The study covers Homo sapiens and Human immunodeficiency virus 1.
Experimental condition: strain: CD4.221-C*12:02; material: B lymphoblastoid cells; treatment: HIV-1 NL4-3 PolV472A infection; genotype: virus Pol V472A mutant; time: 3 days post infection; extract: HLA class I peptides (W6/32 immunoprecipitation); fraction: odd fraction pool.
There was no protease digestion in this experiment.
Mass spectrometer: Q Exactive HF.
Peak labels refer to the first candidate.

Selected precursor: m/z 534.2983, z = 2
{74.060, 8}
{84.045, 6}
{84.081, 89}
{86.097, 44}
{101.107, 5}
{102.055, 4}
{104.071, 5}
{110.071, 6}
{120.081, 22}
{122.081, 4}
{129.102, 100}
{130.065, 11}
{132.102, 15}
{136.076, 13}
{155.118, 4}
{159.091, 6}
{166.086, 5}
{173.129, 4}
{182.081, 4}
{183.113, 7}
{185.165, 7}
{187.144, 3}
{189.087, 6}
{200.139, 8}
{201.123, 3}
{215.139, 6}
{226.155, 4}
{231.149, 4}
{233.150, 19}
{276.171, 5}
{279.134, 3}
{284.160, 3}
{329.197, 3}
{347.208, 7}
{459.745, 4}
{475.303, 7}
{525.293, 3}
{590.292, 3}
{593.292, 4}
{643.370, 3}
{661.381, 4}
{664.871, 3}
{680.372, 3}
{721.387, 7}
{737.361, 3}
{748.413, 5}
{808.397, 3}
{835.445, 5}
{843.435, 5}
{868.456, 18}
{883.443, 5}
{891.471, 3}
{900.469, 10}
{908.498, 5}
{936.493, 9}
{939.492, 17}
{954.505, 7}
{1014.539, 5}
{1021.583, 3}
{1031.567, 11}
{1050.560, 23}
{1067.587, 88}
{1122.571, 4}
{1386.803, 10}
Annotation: 84.081 (K-NH3 immonium); 1067.587 (parent); 86.097 (L/I immonium); 120.081 (F immonium); 233.150 (y2); 868.456 (y7); 939.492 (y8); 132.102 (y1); 936.493 (b8); 74.060 (T immonium); 200.139 (b2); 347.208 (b3); 475.303 (b4); 721.387 (y6); 183.113 (b2-NH3); 159.091 (W immonium); 215.139 (y2-H2O); 835.445 (b7); 748.413 (b6); 101.107 (a1); 908.498 (a8); 593.292 (y5); 661.381 (b5); 459.745 (b8-H2O^2); 329.197 (b3-H2O); 525.293 (parent-H2O^2); 643.370 (b5-H2O)
Peptide call: KAFKWSSTL
Match confidence: 0.99
Alternatives: none found
Mods: none | Chemical formula: C51H78N12O13 | Intensity explained: 58% | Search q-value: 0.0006 | Neutral mass: 1066.582 Da | Order not fixed by the main ion series: none